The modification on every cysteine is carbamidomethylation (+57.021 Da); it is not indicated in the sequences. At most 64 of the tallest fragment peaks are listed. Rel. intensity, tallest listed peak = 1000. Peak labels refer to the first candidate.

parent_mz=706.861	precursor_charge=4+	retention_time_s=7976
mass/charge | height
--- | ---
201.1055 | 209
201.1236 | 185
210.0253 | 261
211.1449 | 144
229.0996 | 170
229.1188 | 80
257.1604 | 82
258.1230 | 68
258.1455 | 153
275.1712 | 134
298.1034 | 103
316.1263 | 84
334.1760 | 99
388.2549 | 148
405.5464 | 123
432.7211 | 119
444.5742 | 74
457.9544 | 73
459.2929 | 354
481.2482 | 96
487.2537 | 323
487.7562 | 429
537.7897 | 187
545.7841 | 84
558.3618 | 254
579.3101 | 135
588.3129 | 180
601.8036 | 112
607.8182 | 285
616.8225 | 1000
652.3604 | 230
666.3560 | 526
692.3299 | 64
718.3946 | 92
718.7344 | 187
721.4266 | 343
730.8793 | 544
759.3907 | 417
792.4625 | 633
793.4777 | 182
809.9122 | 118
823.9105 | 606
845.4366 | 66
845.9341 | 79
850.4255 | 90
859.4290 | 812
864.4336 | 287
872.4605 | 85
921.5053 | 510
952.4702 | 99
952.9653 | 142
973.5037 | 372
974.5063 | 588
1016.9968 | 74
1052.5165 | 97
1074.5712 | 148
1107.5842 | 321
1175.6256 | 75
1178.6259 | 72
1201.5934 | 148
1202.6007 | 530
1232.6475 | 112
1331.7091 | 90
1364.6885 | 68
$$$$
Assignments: 201.1236 -> internal-VE-28; 211.1449 -> internal-PL; 229.1188 -> internal-VE; 257.1604 -> y2-18; 258.1230 -> internal-AW; 258.1455 -> y2-17; 275.1712 -> y2; 334.1760 -> internal-AYV; 388.2549 -> y3; 432.7211 -> b8^2; 444.5742 -> b13^3; 459.2929 -> y4; 481.2482 -> b9^2; 537.7897 -> b10^2; 545.7841 -> y9-17^2; 558.3618 -> y5; 579.3101 -> b11-18^2; 588.3129 -> b11^2; 607.8182 -> b12-18^2; 616.8225 -> b12^2; 666.3560 -> b13^2; 721.4266 -> y6; 730.8793 -> b14^2; 759.3907 -> b15^2; 792.4625 -> y7; 823.9105 -> b16^2; 850.4255 -> b17-18^2; 859.4290 -> b17^2; 864.4336 -> b8; 921.5053 -> y8; 952.4702 -> b18^2; 952.9653 -> b18^2 iso1; 1016.9968 -> b19^2; 1052.5165 -> b20^2; 1074.5712 -> b10; 1107.5842 -> y9; 1175.6256 -> b11; 1178.6259 -> y10; 1232.6475 -> b12; 1331.7091 -> b13; 1364.6885 -> y12
Putative IDs:
* HGEIREAAPLTGVEGEAWEAYVALQK | 99%
Molecular formula: C126H194N34O40
Calculated mass: 2823.4192 Da
Intensity explained: 68%
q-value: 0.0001
Neutral mass: 2823.415 Da
Residues whose order the peaks leave open: H1-A8, Q25-K26

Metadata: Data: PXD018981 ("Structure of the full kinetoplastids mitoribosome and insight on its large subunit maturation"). Species in the dataset: Leishmania tarentolae and Trypanosoma cruzi cruzi. The enzyme used for digestion was trypsin. These spectra were measured on Q Exactive.